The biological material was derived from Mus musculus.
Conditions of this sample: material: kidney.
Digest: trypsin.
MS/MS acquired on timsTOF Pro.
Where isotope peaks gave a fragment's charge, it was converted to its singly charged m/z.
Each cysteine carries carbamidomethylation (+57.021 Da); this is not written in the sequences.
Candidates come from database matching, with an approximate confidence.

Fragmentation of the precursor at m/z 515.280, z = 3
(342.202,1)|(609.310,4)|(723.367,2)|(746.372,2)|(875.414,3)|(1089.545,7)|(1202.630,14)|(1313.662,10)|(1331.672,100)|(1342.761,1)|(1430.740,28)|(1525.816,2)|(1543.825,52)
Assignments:
y5 609.310
y6 +H 746.372
y7 +E 875.414
y8 +K(+86.04) 1089.545
y9 +L 1202.630
y10 +E 1331.672
y11 +V 1430.740
b3 +LVE 342.202
y10-H2O 1313.662
p 1543.825
Putative peptide: LVELK(+86.04)EHPAHER (90%)
Mods: hydroxyisobutyrylation on K5
Elemental formula: C68H110N20O21
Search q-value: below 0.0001
Neutral mass: 1542.818 Da
Residues whose order the peaks leave open: P8-R12